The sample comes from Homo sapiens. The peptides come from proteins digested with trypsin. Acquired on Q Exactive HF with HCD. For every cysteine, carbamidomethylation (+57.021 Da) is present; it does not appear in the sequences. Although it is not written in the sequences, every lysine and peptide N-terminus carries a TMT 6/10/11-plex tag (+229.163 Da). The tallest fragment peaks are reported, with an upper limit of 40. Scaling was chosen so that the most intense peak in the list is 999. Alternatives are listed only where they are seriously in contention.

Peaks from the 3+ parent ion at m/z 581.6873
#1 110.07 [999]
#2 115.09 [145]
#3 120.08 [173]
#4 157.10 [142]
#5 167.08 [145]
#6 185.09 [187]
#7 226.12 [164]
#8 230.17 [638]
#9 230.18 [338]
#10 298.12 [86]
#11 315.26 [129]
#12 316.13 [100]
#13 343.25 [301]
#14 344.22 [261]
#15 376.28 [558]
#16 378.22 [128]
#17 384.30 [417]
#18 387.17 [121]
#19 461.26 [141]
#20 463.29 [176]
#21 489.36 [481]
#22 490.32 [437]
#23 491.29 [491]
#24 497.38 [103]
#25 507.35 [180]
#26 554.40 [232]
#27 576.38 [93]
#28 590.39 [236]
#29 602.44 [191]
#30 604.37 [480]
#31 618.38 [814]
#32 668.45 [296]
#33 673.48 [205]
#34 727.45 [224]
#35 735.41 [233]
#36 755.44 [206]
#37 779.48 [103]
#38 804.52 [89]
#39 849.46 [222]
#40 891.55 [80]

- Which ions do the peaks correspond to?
  376.28: y1 +K
489.36: y2 +I
602.44: y3 +I
673.48: y4 +A
804.52: y5 +M
891.55: y6 +S
343.25: b1 +L
490.32: b2 +F
618.38: b3 +Q
755.44: b4 +H
378.22: b4^2+
461.26: b6-18^2+
315.26: a1
590.39: a3
727.45: a4
157.10: internal PS-28
167.08: internal PS-18
185.09: internal PS
298.12: internal PSM-18
316.13: internal PSM
387.17: internal PSMA
110.07: immonium H
120.08: immonium F
230.17: cleaved tag

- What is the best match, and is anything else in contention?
  LFQHPSMAIIK
Certainty: confident

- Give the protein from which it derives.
  DnaJ homolog subfamily C member 13 (DNAJC13, O75165), residues 569 to 579.

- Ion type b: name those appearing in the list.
  b1, b2, b3 and b4.